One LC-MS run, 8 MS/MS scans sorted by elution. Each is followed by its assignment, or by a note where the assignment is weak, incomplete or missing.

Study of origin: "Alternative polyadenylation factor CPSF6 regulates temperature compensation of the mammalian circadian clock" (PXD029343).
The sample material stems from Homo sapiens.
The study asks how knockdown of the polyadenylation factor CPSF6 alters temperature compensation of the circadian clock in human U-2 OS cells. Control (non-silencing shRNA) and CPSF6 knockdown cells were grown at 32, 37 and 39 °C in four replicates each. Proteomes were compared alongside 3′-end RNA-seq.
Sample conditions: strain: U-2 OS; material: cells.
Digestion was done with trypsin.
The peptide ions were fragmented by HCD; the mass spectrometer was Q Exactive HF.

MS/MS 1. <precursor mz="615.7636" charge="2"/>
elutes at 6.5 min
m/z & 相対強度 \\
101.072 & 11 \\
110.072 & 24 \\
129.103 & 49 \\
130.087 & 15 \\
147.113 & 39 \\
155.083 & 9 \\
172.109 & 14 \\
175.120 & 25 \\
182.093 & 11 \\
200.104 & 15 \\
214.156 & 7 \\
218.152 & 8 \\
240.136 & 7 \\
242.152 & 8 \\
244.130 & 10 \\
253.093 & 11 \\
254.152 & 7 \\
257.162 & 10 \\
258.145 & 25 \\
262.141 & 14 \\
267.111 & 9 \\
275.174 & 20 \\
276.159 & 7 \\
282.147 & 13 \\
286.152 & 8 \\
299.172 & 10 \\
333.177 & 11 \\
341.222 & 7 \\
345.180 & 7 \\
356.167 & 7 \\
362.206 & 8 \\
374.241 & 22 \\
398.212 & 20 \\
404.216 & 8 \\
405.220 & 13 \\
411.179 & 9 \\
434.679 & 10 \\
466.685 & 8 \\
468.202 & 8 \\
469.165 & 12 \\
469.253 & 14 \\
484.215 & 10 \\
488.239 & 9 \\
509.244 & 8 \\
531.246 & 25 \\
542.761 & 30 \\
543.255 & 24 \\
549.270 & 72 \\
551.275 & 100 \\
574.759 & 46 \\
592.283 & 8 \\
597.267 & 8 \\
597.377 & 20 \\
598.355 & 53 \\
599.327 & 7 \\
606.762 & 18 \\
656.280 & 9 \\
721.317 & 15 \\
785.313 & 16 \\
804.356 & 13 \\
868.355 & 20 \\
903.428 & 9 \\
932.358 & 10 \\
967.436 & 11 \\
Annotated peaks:
- y1, 147.11
- y2, 275.17
- y3, 362.21
- y5, 656.28
- y6, 785.31
- y7, 932.36
- y7++, 466.69
- b2, 200.10
- b3, 299.17
- y1-H2O, 129.10
- y1-NH3, 130.09
- y2-H2O, 257.16
- y2-NH3, 258.15
- y3-NH3, 345.18
- y7-CH4SO, 868.36
- b2-H2O, 182.09
- b3-NH3, 282.15
- a1, 101.07
- a2, 172.11
- p-H2O++, 606.76
Proposed sequence: QAVM[Oxidation]EM[Dioxidation]MSQK [weak, 55%]; else QAVM[Oxidation]EMM[Dioxidation]SQK [very weak, 30%]

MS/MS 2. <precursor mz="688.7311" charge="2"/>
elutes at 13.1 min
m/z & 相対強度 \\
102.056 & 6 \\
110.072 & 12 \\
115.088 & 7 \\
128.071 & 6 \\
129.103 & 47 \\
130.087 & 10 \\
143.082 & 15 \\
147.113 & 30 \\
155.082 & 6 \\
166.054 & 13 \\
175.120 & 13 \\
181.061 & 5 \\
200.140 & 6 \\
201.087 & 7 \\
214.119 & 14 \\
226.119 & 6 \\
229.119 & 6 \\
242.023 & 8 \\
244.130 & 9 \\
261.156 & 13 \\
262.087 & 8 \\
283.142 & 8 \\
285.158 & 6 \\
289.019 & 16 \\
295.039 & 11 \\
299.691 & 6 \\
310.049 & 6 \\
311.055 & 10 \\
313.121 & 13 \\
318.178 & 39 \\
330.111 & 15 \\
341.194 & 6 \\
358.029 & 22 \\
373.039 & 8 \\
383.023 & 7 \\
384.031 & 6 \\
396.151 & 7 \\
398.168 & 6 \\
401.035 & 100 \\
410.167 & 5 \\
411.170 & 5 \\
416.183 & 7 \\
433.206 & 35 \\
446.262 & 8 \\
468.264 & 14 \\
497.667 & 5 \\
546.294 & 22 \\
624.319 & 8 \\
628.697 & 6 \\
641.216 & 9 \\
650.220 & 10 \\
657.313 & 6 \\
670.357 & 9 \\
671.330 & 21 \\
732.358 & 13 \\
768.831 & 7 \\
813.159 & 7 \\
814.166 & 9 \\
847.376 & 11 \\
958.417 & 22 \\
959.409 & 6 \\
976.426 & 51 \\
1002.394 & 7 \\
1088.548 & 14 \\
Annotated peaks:
- y1, 147.11
- y2, 261.16
- y3, 318.18
- y4, 433.21
- y5, 546.29
- y7, 732.36
- y8, 847.38
- y9, 976.43
- b3, 401.04
- y1-H2O, 129.10
- y1-NH3, 130.09
- y2-NH3, 244.13
- y4-NH3, 416.18
- y9-H2O, 958.42
- b3-H2O, 383.02
- b7-H2O, 813.16
- a3, 373.04
- ID internal, 229.12
- immonium E, 102.06
Proposed sequence: EAM[Oxidation]EDGEIDGNK with an iron(III) ion in place of three protons (+52.911 Da); the site is not settled [strong, 90%]

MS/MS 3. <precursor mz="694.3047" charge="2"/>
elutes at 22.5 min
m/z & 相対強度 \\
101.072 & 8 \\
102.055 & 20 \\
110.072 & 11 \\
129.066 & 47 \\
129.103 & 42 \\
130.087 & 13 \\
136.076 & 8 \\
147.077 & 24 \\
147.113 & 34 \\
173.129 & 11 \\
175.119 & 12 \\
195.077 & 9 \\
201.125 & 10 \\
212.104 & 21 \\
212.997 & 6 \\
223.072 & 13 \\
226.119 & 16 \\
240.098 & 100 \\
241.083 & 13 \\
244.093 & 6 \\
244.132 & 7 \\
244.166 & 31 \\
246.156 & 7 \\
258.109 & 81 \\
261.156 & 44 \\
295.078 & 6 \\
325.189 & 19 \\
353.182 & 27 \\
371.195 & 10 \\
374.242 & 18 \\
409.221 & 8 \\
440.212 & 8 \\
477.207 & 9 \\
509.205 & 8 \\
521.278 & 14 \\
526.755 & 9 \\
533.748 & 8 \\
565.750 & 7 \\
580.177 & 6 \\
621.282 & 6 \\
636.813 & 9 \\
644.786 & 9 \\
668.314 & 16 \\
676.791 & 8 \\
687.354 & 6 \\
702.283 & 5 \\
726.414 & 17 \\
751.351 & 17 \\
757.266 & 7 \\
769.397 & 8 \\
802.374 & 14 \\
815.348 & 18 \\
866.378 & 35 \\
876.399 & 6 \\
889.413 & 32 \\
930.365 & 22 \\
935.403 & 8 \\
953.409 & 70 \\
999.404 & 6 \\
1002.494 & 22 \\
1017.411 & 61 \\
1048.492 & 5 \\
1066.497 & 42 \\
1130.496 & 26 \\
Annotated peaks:
- y1, 147.11
- y2, 261.16
- y3, 374.24
- y5, 668.31
- y6, 815.35
- y7, 930.37
- y8, 1017.41
- y8++, 509.21
- y9, 1130.50
- y9++, 565.75
- b2, 258.11
- b3, 371.20
- y1-H2O, 129.10
- y1-NH3, 130.09
- y2-NH3, 244.13
- y6-CH4SO, 751.35
- y7-CH4SO, 866.38
- y8-CH4SO, 953.41
- y8-H2O, 999.40
- y8-CH4SO++, 477.21
- y9-CH4SO, 1066.50
- y9-CH4SO++, 533.75
- b2-H2O, 240.10
- b2-NH3, 241.08
- b3-H2O, 353.18
- b4-H2O, 440.21
- b6-H2O, 702.28
- a1, 102.06
- LS-CO internal, 173.13
- LS internal, 201.13
- MM[Dioxidation] internal, 295.08
- immonium Q, 101.07
Proposed sequence: EQLSDM[Oxidation]MM[Dioxidation]INK [weak, 45%]; else EQLSDM[Oxidation]M[Dioxidation]MINK [very weak, 35%]; else EQLSDMM[Dioxidation]M[Oxidation]INK [very weak, 10%]

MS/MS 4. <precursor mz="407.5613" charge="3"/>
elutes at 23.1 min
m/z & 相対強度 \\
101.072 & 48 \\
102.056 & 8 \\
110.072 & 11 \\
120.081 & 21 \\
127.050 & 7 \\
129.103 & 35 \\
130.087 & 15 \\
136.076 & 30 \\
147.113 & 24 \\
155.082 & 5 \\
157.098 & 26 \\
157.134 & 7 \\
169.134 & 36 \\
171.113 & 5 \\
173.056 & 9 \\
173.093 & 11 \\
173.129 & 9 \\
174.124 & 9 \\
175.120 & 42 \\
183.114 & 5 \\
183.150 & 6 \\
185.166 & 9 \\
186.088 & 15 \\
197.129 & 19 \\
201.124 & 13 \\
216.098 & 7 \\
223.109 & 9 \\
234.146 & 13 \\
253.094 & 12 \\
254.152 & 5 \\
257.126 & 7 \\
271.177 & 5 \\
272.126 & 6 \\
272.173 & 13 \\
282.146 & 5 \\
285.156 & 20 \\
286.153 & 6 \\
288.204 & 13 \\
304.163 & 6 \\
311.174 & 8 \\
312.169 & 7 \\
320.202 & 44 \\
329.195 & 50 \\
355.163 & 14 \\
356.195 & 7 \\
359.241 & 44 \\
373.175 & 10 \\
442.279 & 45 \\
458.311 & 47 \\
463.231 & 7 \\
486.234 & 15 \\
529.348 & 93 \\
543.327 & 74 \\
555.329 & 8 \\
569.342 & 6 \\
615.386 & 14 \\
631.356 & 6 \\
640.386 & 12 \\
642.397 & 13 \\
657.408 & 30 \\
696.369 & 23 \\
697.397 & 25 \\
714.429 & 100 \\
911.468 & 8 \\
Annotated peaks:
- y1, 147.11
- y2, 234.15
- y4, 486.23
- y6, 696.37
- y8, 911.47
- b2, 197.13
- y1-H2O, 129.10
- y1-NH3, 130.09
- a2, 169.13
- immonium Q, 101.07
- immonium H, 110.07
Proposed sequence: PVISQPIHDSK [strong, 90%]
Mods: none; Calculated mass: 1219.6561 Da; Order not fixed by the main ion series: P1-V2, S4-Q5, P6-I7, H8-D9

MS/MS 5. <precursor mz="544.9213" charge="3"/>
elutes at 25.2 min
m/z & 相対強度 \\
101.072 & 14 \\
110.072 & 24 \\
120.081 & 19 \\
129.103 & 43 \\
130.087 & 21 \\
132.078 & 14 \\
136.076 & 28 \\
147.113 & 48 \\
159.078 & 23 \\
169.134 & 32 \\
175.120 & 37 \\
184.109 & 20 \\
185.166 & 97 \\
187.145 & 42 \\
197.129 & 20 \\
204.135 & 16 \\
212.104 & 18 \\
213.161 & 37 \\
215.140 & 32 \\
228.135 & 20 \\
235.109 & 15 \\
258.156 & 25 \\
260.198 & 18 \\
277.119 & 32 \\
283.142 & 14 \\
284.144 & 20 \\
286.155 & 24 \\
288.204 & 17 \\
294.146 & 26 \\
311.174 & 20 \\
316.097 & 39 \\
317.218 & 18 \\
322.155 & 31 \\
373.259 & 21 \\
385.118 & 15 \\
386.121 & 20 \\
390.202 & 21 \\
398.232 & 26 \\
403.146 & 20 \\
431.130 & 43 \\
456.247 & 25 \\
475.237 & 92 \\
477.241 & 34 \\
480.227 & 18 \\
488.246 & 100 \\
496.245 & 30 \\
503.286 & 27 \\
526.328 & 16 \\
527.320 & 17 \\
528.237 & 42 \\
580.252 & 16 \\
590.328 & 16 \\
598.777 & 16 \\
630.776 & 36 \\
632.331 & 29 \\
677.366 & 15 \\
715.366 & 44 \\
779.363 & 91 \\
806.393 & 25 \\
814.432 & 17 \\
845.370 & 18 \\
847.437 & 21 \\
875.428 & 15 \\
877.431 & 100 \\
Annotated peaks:
- y1, 175.12
- y2, 322.16
- y9++, 580.25
- y10++, 630.78
- b2, 159.08
- y2-CH4SO, 258.16
- y10-CH4SO++, 598.78
- b5-H2O, 456.25
- immonium H, 110.07
- immonium F, 120.08
Proposed sequence: TGTITTFEHAHN[Deamidated]M[Oxidation]R [weak, 45%]

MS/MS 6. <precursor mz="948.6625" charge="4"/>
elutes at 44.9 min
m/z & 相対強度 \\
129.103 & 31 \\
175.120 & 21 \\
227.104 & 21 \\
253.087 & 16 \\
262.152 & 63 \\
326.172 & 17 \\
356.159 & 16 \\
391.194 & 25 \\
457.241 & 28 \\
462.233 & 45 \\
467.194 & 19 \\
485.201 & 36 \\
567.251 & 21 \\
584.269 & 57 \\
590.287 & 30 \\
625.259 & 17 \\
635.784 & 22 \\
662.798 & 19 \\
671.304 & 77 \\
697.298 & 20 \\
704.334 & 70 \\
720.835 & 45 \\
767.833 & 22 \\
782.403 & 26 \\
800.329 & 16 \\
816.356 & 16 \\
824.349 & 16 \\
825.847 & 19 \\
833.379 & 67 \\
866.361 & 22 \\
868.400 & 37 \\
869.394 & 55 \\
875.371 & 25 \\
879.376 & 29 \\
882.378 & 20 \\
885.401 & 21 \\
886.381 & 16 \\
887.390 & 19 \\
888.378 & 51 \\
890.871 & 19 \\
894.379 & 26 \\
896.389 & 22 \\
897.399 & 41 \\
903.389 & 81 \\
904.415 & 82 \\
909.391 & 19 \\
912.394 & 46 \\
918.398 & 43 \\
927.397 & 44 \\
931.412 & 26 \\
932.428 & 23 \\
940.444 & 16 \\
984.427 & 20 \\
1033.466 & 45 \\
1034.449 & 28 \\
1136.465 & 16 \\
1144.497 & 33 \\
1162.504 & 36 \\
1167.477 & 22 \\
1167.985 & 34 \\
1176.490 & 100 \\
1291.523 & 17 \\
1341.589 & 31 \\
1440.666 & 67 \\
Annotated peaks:
- y1, 175.12
- y2, 262.15
- y3, 391.19
- y4, 462.23
- y5, 590.29
- y6, 704.33
- y7, 833.38
- y8, 904.42
- y9, 1033.47
- y10, 1162.50
- y21++, 1176.49
- b4, 457.24
- b7, 782.40
- b13++, 635.78
- b14, 1341.59
- b14++, 671.30
- b15, 1440.67
- b15++, 720.84
- y7-NH3, 816.36
- y8-NH3, 887.39
- y10-H2O, 1144.50
- y21-H2O++, 1167.48
- y21-NH3++, 1167.99
- b14-NH3++, 662.80
- EP internal, 227.10
- PEV internal, 326.17
- PSGN internal, 356.16
- PSGNE internal, 485.20
- PSGNEV internal, 584.27
Proposed sequence: AKQEPEVN[Deamidated]GGSGDAVPSGNEVSENM[Oxidation]EEEAENQAESR [moderate, 75%]

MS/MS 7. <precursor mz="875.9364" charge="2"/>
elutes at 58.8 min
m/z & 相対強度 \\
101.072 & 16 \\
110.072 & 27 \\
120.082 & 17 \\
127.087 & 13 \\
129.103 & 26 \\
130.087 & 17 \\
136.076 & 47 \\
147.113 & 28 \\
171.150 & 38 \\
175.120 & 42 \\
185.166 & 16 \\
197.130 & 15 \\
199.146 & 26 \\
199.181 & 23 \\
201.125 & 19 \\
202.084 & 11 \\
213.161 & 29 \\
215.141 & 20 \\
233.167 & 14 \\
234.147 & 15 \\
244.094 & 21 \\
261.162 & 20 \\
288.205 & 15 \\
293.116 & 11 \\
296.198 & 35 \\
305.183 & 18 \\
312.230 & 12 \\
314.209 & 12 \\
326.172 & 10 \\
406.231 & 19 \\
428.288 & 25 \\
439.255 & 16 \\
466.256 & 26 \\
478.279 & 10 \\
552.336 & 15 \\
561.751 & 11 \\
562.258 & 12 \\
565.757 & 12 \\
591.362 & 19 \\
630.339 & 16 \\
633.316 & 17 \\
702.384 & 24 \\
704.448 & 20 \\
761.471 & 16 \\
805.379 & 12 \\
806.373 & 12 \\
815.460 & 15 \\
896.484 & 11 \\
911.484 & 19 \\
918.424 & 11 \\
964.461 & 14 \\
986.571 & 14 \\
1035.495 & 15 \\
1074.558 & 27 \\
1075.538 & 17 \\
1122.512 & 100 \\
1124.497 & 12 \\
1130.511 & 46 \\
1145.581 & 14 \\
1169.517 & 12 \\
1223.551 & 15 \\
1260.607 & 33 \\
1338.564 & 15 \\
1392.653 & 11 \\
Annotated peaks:
- y1, 175.12
- y4, 466.26
- y8, 911.48
- y9, 1074.56
- y10, 1145.58
- y11, 1260.61
- b2, 199.15
- a2, 171.15
- immonium Q, 101.07
- immonium H, 110.07
- immonium F, 120.08
- immonium Y, 136.08
Proposed sequence: VVYEN[Deamidated]AYGQFIGPHR [very strong, 98%]
Mods: deamidation on N5; Calculated mass: 1749.8475 Da; Order not fixed by the main ion series: Y3-E4, G8-I11, G12-H14

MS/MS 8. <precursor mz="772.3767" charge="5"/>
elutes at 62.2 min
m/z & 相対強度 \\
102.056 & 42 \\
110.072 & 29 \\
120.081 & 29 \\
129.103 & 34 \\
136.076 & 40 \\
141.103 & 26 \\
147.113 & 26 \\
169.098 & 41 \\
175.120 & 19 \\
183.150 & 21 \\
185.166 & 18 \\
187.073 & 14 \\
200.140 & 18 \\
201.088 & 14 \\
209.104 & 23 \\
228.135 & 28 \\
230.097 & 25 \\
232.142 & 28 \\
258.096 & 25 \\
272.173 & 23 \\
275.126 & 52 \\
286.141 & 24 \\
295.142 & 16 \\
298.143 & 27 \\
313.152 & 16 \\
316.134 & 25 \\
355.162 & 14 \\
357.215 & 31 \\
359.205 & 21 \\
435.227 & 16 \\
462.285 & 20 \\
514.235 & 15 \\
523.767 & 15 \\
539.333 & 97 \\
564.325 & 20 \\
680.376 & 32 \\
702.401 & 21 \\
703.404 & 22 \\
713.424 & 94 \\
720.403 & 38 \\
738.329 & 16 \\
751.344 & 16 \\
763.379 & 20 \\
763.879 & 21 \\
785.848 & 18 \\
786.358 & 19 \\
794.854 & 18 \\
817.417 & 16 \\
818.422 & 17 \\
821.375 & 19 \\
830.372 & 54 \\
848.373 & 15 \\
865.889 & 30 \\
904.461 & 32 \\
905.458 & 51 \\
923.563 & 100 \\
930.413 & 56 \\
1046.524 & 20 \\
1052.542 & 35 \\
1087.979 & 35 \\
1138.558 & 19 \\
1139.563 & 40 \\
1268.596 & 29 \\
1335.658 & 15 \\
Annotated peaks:
- y1, 147.11
- y6, 713.42
- y6++, 357.22
- y8, 923.56
- y8++, 462.29
- b2, 275.13
- b14++, 751.34
- b15++, 794.85
- b16++, 830.37
- b17++, 865.89
- b18++, 930.41
- b21++, 1087.98
- y1-H2O, 129.10
- b15-H2O++, 785.85
- b16-H2O++, 821.38
- GVE internal, 286.14
- PNT-H2O internal, 295.14
- AEP internal, 298.14
- PNT internal, 313.15
- PAM[Oxidation] internal, 316.13
- PQE internal, 355.16
- immonium E, 102.06
- immonium H, 110.07
- immonium Y, 136.08
Proposed sequence: HHPSNKEEEGLAN[Deamidated]GSAAEPAM[Oxidation]PNTYGVEPLPQEVLK [moderate, 65%]; else HHPSN[Deamidated]KEEEGLANGSAAEPAM[Oxidation]PNTYGVEPLPQEVLK [very weak, 10%]